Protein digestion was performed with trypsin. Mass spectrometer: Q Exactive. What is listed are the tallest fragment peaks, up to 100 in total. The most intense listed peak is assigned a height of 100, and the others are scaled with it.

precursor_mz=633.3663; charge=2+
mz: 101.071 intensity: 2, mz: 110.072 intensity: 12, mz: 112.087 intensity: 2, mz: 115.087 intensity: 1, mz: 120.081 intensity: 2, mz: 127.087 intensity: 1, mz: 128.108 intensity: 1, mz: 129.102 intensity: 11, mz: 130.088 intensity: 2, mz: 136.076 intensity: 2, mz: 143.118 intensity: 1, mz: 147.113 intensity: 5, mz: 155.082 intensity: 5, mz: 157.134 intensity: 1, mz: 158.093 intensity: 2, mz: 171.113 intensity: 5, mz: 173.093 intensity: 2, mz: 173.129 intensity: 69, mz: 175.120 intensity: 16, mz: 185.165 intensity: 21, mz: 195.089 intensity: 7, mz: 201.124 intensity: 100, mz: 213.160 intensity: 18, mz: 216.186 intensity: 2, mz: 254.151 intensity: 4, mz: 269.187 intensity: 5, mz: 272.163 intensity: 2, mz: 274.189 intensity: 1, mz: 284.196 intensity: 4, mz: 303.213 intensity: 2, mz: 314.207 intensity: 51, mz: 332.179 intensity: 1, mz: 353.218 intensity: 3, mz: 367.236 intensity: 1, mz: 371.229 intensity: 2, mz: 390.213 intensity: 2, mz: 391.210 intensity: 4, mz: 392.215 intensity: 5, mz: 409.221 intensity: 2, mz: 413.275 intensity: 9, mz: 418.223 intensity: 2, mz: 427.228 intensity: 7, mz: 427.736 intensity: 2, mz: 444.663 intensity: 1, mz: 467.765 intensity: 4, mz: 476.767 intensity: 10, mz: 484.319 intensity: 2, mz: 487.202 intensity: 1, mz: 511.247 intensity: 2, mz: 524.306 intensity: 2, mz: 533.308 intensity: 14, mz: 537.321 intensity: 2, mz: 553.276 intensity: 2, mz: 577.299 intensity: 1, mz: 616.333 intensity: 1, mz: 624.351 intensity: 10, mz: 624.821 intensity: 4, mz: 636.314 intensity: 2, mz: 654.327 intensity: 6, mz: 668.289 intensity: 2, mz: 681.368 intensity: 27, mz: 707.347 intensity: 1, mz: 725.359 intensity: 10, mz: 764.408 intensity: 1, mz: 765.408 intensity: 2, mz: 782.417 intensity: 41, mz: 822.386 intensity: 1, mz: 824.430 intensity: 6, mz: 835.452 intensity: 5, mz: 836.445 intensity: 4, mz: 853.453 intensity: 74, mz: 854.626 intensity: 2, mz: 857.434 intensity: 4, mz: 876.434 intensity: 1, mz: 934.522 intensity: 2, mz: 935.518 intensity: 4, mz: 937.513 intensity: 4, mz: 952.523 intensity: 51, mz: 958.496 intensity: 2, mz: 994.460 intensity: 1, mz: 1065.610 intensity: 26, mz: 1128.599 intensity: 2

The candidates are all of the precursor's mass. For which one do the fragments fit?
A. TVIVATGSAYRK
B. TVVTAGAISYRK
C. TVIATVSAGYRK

A

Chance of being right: 0.99
Assigned peaks:
- y1 +K, 147.113
- y2 +R, 303.213
- y4 +AY, 537.321
- y5 +S, 624.351
- y6 +G, 681.368
- y7 +T, 782.417
- y8 +A, 853.453
- y8^2+, 427.228
- y9 +V, 952.523
- y9^2+, 476.767
- y10 +I, 1065.610
- y10^2+, 533.308
- b2 +TV, 201.124
- b3 +I, 314.207
- b4 +V, 413.275
- b5 +A, 484.319
- y1-H2O, 129.102
- y1-NH3, 130.088
- y6-H2O^2+, 332.179
- y7-H2O, 764.408
- y8-H2O, 835.452
- y8-H2O^2+, 418.223
- y9-H2O, 934.522
- y9-H2O^2+, 467.765
- y10-H2O^2+, 524.306
- a2, 173.129
- internal VA-CO, 143.118
- internal AT-H2O, 155.082
- internal VA, 171.113
- internal AT, 173.093
- internal VI-CO, 185.165
- internal VI, 213.160
- internal VAT-H2O, 254.151
- internal VAT, 272.163
- internal IVA, 284.196
- internal AYR, 391.210
- immonium R-NH3, 112.087
- immonium Y, 136.076